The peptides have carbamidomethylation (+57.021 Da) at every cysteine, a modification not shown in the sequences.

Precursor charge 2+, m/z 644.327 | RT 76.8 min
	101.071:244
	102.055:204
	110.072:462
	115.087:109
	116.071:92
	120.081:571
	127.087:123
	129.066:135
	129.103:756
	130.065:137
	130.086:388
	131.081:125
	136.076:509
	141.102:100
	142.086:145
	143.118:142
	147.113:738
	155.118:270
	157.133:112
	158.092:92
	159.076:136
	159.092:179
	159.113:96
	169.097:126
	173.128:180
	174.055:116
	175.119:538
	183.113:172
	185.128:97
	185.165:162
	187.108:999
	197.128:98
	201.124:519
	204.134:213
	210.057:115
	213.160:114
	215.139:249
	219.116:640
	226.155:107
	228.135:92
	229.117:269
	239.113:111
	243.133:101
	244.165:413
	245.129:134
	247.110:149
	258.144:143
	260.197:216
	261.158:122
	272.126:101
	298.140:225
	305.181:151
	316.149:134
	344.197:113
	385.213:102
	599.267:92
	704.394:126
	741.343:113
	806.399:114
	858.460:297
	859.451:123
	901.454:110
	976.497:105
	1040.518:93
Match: LDSASNIDDLPK (good)
Mods: none
Calculated monoisotopic mass: 1286.6354 Da
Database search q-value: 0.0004
Precursor neutral mass: 1286.639 Da
Residues the ladder does not order: L1-D2, S5-L10
Fragment matches: y1-H2O 129.103; y1 147.113; a2 201.124; y2 244.165; y1-NH3 130.086; b2 229.117; b3-H2O 298.140; b3 316.149; y8 901.454; y2-H2O 226.155

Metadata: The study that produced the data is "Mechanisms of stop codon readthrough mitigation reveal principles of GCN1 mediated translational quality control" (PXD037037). The study covers Caenorhabditis elegans and Homo sapiens. Peptides were produced with trypsin as the protease. MS instrument: Q Exactive HF | fragmentation: HCD.